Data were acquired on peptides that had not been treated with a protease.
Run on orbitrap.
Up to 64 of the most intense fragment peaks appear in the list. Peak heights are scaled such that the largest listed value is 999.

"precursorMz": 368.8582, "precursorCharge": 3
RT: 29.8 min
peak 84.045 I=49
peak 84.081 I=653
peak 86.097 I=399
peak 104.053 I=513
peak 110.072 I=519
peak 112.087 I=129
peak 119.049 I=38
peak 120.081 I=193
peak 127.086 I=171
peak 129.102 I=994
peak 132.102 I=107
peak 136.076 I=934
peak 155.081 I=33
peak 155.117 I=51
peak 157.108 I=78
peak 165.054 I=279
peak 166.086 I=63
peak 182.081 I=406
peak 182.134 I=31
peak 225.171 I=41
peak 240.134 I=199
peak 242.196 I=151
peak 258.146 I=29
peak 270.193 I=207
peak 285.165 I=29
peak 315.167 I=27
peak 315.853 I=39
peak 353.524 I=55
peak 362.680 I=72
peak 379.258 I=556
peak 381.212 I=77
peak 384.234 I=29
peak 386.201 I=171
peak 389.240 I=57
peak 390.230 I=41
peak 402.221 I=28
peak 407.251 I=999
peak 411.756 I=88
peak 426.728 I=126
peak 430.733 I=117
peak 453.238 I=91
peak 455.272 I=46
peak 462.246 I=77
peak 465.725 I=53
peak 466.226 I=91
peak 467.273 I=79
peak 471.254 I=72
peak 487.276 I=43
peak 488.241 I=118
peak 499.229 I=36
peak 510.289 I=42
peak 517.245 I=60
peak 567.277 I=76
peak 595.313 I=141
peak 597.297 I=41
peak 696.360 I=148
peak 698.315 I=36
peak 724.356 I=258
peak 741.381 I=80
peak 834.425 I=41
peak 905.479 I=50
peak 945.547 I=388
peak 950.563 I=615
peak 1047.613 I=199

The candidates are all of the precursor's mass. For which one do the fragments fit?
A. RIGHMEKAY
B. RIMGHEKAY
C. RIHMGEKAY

Chosen: C (RIHMGEKAY). Matching the b and y ions to the spectrum gives 8 for A, 8 for B and 11 for C.

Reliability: 99%
Labelled peaks:
| m/z | ion |
|---|---|
| 84.045 | imm E-H2O |
| 84.081 | imm K-NH3 |
| 86.097 | imm L/I |
| 104.053 | imm M |
| 110.072 | imm H |
| 112.087 | imm R-NH3 |
| 127.086 | b2-NH3(2+) |
| 136.076 | imm Y |
| 182.081 | y1 |
| 240.134 | int(EK-H2O) |
| 242.196 | a2 |
| 258.146 | int(EK) |
| 270.193 | b2 |
| 315.167 | int(GEK) |
| 362.680 | b6(2+) |
| 379.258 | a3 |
| 381.212 | y3 |
| 386.201 | int(GEKA) |
| 389.240 | b3-H2O |
| 390.230 | b3-NH3 |
| 407.251 | b3 |
| 426.728 | b7(2+) |
| 453.238 | b8-H2O(2+) |
| 462.246 | b8(2+) |
| 465.725 | y8-H2O(2+) |
| 466.226 | y8-NH3(2+) |
| 567.277 | y5 |
| 595.313 | b5 |
| 696.360 | a6 |
| 698.315 | y6 |
| 724.356 | b6 |
| 905.479 | b8-H2O |